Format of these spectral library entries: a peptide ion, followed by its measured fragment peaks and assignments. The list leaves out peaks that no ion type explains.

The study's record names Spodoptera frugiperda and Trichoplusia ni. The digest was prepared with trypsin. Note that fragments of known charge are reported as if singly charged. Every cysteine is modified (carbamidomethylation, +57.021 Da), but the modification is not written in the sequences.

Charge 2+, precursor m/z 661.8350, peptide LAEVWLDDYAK
129.102 117 "y1-H2O"
130.086 70 "y1-NH3"
136.076 150 "imm(Y)"
147.113 162 "y1"
157.134 666 "a2"
159.092 310 "imm(W)"
173.092 41 "internal AE-CO"
185.129 999 "b2"
200.140 36 "y2-H2O"
201.087 184 "internal AE"
201.123 207 "y2-NH3"
211.108 25 "internal EV-H2O"
218.150 169 "y2"
229.118 84 "internal EV"
251.103 34 "internal DY-CO"
258.161 37 "internal VW-CO"
279.098 41 "internal DY"
286.154 73 "internal VW"
286.178 36 "a3"
314.171 498 "b3"
344.145 104 "internal LDD"
350.135 33 "internal DYA"
381.213 247 "y3"
385.245 47 "a4"
394.124 105 "internal DDY"
397.187 59 "internal EVW-H2O"
413.240 42 "b4"
415.198 97 "internal EVW"
465.162 79 "internal DDYA"
479.215 61 "y4-NH3"
486.234 31 "internal AEVW"
496.241 199 "y4"
507.208 35 "internal LDDY"
530.225 96 "internal WLDD"
599.318 21 "b5"
611.267 284 "y5"
724.351 324 "y6"
893.405 64 "y7-NH3"
910.430 461 "y7"
1009.499 132 "y8"
1120.533 26 "y9-H2O"
1138.542 80 "y9"
1209.578 55 "y10"
How sure: 99%

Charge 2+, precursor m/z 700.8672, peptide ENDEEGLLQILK
129.102 334 "y1-H2O"
130.086 382 "y1-NH3"
147.113 786 "y1"
199.180 88 "internal LL-CO"
214.155 96 "internal LQ-CO"
216.098 101 "a2"
217.082 145 "internal DE-CO"
226.082 999 "b2-H2O"
227.066 121 "b2-NH3"
227.175 85 "internal LL"
230.077 136 "internal ND"
241.082 144 "internal EE-H2O"
242.150 610 "internal LQ"
242.186 90 "y2-H2O"
244.093 162 "b2"
245.077 492 "internal DE"
259.092 126 "internal EE"
260.197 686 "y2"
284.197 189 "internal GLL"
300.155 117 "internal EGL"
316.113 98 "internal EEG"
341.109 818 "b3-H2O"
355.234 418 "internal LLQ"
356.109 104 "internal DEE-H2O"
359.120 153 "b3"
373.281 513 "y3"
374.119 106 "internal DEE"
412.255 212 "internal GLLQ"
431.141 89 "internal DEEG"
470.152 121 "b4-H2O"
483.328 119 "y4-H2O"
484.314 249 "y4-NH3"
501.339 369 "y4"
614.423 512 "y5"
656.213 122 "b6-H2O"
727.507 138 "y6"
784.528 786 "y7"
895.557 130 "y8-H2O"
913.570 395 "y8"
1042.613 128 "y9"
1157.640 156 "y10"
How sure: 99%

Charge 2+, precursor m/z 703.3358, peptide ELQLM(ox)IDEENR
175.119 768 "y1"
215.139 706 "a2"
225.123 435 "b2-H2O"
243.133 170 "b2"
289.162 425 "y2"
353.182 999 "b3-H2O"
358.160 161 "internal IDE"
371.193 319 "b3"
418.208 179 "y3"
466.267 226 "b4-H2O"
547.247 583 "y4"
613.297 199 "b5-H2O"
631.316 774 "b5"
662.270 667 "y5"
775.357 876 "y6"
858.395 841 "y7-CH4SO"
922.390 346 "y7"
971.479 817 "y8-CH4SO"
1035.478 306 "y8"
1099.541 147 "y9-CH4SO"
1145.524 197 "y9-H2O"
How sure: 99%

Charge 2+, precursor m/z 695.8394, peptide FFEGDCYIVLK
120.081 999 "imm(F)"
129.102 114 "y1-H2O"
130.087 68 "y1-NH3"
133.043 21 "imm(C(cam))"
136.076 148 "imm(Y)"
147.113 130 "y1"
185.165 72 "internal IV-CO"
213.160 32 "internal IV"
249.124 47 "internal FE-CO"
260.197 77 "y2"
267.149 445 "a2"
277.118 42 "internal FE"
277.153 20 "internal YI"
295.145 86 "b2"
324.101 29 "internal CY"
333.086 29 "internal GDC"
359.265 75 "y3"
437.185 52 "internal CYI"
472.348 32 "y4"
496.150 26 "internal GDCY"
795.444 35 "y6"
967.489 69 "y8"
1096.532 59 "y9"
How sure: 99%